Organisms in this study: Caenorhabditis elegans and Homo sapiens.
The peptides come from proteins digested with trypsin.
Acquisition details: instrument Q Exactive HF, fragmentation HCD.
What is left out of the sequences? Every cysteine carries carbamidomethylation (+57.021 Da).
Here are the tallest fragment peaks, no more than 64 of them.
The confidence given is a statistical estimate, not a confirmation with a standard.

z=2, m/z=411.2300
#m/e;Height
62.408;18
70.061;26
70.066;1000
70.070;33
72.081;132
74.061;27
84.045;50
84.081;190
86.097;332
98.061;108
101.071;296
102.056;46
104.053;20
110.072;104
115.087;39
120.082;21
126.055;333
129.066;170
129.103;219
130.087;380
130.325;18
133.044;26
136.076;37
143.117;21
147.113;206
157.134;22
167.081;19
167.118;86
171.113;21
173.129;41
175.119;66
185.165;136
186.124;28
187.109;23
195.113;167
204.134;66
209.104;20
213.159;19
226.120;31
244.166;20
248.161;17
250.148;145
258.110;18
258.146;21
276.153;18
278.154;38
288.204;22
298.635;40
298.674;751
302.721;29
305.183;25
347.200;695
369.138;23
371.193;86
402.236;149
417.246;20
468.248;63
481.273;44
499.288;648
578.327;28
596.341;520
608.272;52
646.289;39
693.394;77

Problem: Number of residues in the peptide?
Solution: Residues: 9.

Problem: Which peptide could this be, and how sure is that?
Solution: GAPPPPTGK, confident, 99%

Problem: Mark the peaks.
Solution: 70.066 immonium P | 74.061 immonium T | 84.081 immonium K-NH3 | 101.071 a2 | 129.066 b2 | 129.103 y1-H2O | 130.087 y1-NH3 | 147.113 y1 | 167.118 internal-PP-CO | 186.124 y2-H2O | 187.109 y2-NH3 | 195.113 internal-PP | 204.134 y2 | 226.120 b3 | 250.148 y5²⁺ | 298.674 y6²⁺ | 305.183 y3 | 347.200 y7²⁺ | 402.236 y4 | 481.273 y5-H2O | 499.288 y5 | 578.327 y6-H2O | 596.341 y6 | 693.394 y7

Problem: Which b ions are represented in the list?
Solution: b2 and b3.

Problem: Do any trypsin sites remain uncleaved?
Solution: Count: 0.

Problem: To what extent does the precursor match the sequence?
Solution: The m/z should be 411.2294 in theory, so the error is +1.4 ppm.

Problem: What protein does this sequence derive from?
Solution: Transmembrane protein 120 homolog (tmem-120, O76687, Caenorhabditis elegans), residues 372 to 380.